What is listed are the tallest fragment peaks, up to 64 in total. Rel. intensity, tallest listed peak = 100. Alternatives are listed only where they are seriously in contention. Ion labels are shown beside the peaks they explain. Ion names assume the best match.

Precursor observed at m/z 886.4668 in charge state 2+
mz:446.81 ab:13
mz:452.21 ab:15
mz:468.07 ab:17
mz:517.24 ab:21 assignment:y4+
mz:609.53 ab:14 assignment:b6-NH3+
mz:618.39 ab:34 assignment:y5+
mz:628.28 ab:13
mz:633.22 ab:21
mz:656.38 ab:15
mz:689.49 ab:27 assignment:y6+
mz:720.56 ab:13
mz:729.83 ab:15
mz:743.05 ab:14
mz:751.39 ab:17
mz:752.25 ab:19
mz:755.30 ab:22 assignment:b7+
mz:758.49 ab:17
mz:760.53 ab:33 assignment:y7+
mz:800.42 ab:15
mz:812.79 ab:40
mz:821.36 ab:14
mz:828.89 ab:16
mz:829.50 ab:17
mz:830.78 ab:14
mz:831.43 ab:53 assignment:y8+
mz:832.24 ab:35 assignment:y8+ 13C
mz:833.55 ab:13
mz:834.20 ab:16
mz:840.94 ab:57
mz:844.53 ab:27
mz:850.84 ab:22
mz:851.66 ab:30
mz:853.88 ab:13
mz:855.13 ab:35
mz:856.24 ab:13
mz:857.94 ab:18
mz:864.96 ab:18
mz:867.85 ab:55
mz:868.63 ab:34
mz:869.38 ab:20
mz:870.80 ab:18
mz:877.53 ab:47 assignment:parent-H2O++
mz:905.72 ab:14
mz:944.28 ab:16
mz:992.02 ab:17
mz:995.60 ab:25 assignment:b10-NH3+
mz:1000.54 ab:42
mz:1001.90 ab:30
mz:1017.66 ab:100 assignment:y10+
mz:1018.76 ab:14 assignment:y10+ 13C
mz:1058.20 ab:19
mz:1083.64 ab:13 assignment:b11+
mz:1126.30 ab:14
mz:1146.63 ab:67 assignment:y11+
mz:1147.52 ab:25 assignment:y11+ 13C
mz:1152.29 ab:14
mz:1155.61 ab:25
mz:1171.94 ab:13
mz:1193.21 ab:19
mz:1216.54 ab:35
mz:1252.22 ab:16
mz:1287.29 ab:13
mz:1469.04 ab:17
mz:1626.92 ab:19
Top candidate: ILNDGLEGEAAATAWLK - 99%
PTMs: none
Monoisotopic mass: 1770.9152 Da
Error: +2.2 ppm
Share of listed intensity explained: 34%
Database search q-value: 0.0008
Observed mass: 1770.919 Da
Order not fixed by the main ion series: I1-L6, G8-E9, A14-K17

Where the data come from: Proteins were proteolysed with trypsin. The mass spectrometer used for acquisition was LTQ Orbitrap Elite. Fragment tolerance: 0.5 m/z.